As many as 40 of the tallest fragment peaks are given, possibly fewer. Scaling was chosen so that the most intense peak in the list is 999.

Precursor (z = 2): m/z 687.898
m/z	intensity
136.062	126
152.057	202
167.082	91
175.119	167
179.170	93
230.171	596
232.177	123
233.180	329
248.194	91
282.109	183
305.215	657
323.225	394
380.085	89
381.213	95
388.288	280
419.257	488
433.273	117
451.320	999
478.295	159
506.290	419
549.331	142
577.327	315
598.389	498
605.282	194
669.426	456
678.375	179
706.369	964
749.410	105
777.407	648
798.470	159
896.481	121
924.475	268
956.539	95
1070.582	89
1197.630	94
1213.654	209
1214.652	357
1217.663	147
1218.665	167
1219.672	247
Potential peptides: {"(+304.21)-NSAEAFK(+304.21)": "secure"}
Mods: a TMTpro tag on the N-terminus and a TMTpro tag on K7
Chemical formula: C49[13C]14H101N11[15N]4O18
Monoisotopic mass: 1373.7800 Da
Intensity explained: 60%
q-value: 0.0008
Neutral mass: 1373.781 Da
Order not shown by the fragments: none
Labelled peaks: y1 451.320, b4 706.369, cleaved tag 305.215, b5 777.407, y2 598.389, b1 419.257, y3 669.426, b2 506.290, b3 577.327, b6 924.475, a4 678.375, a2 478.295, y4 798.470, a3 549.331, a6 896.481, a5 749.410, y6 956.539

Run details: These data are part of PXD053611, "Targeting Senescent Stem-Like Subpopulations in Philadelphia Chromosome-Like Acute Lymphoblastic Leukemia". Source species: Mus musculus. Recorded for this sample: run type: fraction series; material: leukemia cells from xenograft; health: CRLF2-rearranged Ph-like B-cell acute lymphoblastic leukemia; treatment: ruxolitinib in vivo; extract: TiO2 phosphopeptide enrichment; mixed channels: ruxolitinib 0, 3, 7, 28, 56 days in two xenograft models; fraction: 18. The sample was digested using trypsin. The peptide ions were fragmented by HCD; the mass spectrometer was Q Exactive HF.